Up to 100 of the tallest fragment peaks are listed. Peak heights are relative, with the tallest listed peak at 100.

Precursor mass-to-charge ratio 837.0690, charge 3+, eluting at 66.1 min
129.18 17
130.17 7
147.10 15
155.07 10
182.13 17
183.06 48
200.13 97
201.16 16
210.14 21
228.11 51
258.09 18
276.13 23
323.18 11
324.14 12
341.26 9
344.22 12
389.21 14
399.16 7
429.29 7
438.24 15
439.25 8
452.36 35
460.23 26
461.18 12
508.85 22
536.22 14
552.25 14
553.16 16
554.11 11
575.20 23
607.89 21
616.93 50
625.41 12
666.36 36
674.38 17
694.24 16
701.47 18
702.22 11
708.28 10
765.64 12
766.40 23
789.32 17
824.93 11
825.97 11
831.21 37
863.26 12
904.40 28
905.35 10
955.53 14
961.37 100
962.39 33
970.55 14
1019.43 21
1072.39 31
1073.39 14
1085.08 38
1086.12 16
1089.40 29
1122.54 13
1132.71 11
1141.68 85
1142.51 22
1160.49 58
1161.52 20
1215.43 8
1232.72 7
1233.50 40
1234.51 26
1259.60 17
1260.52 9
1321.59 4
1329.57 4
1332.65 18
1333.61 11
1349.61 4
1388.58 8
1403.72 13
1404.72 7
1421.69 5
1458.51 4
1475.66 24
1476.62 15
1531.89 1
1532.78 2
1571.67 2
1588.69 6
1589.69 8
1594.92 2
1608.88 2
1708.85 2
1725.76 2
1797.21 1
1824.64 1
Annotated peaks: 961.37 [y9] | 200.13 [a2] | 1141.68 [y22^2] | 1160.49 [y11] | 228.11 [b2] | 616.93 [b12-18^2] | 1085.08 [y21^2] | 831.21 [precursor-18^3] | 666.36 [b13-18^2] | 962.39 [y9 isotope] | 1072.39 [y10-17] | 1089.40 [y10] | 904.40 [y8] | 460.23 [y4] | 1475.66 [y14] | 276.13 [y2] | 575.20 [y5] | 210.14 [b2-18] | 1161.52 [y11 isotope] | 258.09 [y2-18] | 1332.65 [b13-17] | 674.38 [y6] | 1259.60 [y12] | 789.32 [y7] | 553.16 [b5-18] | 147.10 [y1] | 438.24 [b4-18] | 1476.62 [y14 isotope] | 1073.39 [y10-17 isotope] | 389.21 [y3] | 1403.72 [b14-17] | 324.14 [b3-17] | 863.26 [y16^2] | 1132.71 [y22-18^2] | 1333.61 [b13-17 isotope] | 323.18 [b3-18] | 905.35 [y8 isotope] | 1260.52 [y12 isotope] | 341.26 [b3] | 1388.58 [y13] | 1404.72 [b14-17 isotope] | 1232.72 [b12-18] | 1588.69 [y15] | 1349.61 [b13] | 1708.85 [y16-17] | 1725.76 [y16]
Putative IDs: {"QVIDDAAAHLSEVAQGDDVDAIEQ": "probable, 90%"}
Modifications: none
Molecular formula: C104H165N29O43
Calculated mass: 2508.1616 Da
Precursor error: +9.4 ppm
Explained intensity: 65%
Observed mass: 2508.185 Da

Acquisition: Digestion protease: trypsin. Mass spectrometer: Orbitrap Fusion. Fragmentation method: HCD. Expect fragment mass errors of up to 0.5 m/z.